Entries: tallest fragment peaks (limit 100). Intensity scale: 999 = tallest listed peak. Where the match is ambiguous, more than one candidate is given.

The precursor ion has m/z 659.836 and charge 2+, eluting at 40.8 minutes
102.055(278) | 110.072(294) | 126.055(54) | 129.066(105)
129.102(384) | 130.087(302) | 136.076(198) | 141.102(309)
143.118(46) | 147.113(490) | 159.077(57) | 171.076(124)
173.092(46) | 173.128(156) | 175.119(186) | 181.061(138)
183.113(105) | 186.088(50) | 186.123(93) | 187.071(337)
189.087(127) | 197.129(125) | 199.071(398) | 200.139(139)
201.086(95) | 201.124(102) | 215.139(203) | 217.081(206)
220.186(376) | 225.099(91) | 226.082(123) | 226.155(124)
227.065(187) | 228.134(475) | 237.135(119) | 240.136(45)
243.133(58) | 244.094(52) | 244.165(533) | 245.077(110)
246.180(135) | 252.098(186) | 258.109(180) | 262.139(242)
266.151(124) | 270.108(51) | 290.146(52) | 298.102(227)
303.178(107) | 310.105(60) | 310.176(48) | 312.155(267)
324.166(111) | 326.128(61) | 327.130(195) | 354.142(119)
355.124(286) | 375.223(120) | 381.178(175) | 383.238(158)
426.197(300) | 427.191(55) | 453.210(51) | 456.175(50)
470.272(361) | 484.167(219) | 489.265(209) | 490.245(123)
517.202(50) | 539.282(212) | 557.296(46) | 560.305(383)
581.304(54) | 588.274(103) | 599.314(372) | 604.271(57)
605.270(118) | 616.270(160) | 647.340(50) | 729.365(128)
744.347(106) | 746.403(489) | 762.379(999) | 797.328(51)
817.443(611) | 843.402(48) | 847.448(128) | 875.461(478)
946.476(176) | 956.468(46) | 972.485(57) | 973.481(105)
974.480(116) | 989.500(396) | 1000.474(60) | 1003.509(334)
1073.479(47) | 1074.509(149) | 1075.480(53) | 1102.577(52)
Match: ESLNLYESHVK, confident, 99%
Modifications: none
Elemental formula: C58H91N15O20
Matched intensity: 39%
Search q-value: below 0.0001
Precursor neutral mass: 1317.657 Da
Matched peaks: 102.055 = a1; 110.072 = Imm-H; 129.102 = y1-H2O; 130.087 = y1-NH3; 136.076 = Imm-Y; 147.113 = y1; 189.087 = a2; 199.071 = b2-H2O; 217.081 = b2; 246.180 = y2; 312.155 = b3-H2O; 324.166 = internal SHV; 354.142 = internal ESH; 383.238 = y3; 426.197 = b4-H2O; 453.210 = internal ESHV; 470.272 = y4; 517.202 = internal YESH; 539.282 = b5-H2O; 557.296 = b5; 581.304 = y5-H2O; 599.314 = y5; 762.379 = y6; 875.461 = y7; 972.485 = y8-NH3; 989.500 = y8; 1073.479 = b9; 1102.577 = y9

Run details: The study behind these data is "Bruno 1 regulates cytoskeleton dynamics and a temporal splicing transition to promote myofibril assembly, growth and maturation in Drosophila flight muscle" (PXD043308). The sample material stems from Drosophila melanogaster. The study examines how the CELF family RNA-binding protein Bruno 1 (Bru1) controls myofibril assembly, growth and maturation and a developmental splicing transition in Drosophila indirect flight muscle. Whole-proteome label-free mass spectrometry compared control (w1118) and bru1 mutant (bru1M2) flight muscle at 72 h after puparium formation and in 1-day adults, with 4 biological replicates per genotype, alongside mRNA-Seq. Recorded for this sample: material: flight muscle. Cleavage enzyme: trypsin. Instrument: Q Exactive HF (fragmentation by HCD).